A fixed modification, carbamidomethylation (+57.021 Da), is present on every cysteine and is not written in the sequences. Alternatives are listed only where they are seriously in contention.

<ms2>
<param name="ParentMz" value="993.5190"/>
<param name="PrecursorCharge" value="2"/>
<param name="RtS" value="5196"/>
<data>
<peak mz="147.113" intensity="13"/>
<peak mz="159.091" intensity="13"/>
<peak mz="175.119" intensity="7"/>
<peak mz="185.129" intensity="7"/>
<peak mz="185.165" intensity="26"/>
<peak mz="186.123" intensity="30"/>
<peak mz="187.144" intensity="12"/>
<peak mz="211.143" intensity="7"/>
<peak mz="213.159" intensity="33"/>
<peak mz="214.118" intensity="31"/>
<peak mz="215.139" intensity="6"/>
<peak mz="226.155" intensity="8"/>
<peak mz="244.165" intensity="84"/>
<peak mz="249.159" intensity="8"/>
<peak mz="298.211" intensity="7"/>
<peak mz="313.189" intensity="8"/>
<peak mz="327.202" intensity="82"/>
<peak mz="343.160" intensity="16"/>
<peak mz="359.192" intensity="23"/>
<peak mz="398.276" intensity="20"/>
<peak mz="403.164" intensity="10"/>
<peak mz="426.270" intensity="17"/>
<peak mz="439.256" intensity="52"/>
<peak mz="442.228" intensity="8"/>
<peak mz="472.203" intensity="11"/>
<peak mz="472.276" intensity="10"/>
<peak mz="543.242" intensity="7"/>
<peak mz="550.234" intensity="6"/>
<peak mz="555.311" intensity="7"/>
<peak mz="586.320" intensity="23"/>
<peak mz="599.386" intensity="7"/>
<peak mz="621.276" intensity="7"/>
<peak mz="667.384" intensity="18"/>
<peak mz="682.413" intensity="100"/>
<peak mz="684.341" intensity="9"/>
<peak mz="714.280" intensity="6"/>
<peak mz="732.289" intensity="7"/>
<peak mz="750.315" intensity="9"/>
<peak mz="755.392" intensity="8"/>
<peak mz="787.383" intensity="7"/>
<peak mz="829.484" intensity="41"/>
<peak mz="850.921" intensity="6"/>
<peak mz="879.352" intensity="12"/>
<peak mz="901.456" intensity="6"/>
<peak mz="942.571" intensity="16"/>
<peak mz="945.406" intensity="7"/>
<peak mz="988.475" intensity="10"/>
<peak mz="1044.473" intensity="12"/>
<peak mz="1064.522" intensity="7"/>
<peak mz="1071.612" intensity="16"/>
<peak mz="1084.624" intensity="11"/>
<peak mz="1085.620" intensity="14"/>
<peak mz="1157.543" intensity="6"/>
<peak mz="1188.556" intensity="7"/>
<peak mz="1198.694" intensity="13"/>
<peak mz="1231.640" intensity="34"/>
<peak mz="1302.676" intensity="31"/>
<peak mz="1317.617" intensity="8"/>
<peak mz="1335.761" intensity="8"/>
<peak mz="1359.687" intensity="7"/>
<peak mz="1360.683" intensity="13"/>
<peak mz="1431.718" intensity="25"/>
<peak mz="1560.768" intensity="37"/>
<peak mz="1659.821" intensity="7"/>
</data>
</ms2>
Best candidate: IVNVEEACELFPLLDPK (99%)
PTMs: only the fixed ones; Precursor mass error: +2.8 ppm; Intensity explained: 74%; Bonds covered: 14 of 16; Source protein: Sarcosine dehydrogenase (A0A7M7H5V6); Taxon: Nasonia vitripennis; Precursor neutral mass: 1985.023 Da; Residues the ladder does not order: I1-V2, P12-L13
Annotation: 682.413 -> y6 | 244.165 -> y2 | 327.202 -> b3 | 439.256 -> int. PLLD | 829.484 -> y7 | 1560.768 -> y13 | 1231.640 -> y10 | 213.159 -> b2 | 214.118 -> int. VN | 1302.676 -> y11 | 186.123 -> int. VN-CO | 185.165 -> a2 | 1431.718 -> y12 | 359.192 -> y3 | 398.276 -> a4 | 426.270 -> b4 | 1071.612 -> y9 | 343.160 -> int. NVE | 942.571 -> y8 | 147.113 -> y1 | 1044.473 -> b9 | 472.203 -> int. NVEE | 472.276 -> y4 | 403.164 -> int. CEL | 226.155 -> y2-H2O | 313.189 -> int. VNV | 442.228 -> int. VNVE | 755.392 -> b7 | 211.143 -> int. PL | 555.311 -> b5 | 1659.821 -> y14 | 1157.543 -> b10 | 550.234 -> int. CELF

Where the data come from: The biological material was derived from Nasonia vitripennis. Peptides were produced with trypsin as the protease. Instrument for these spectra: Q Exactive HF.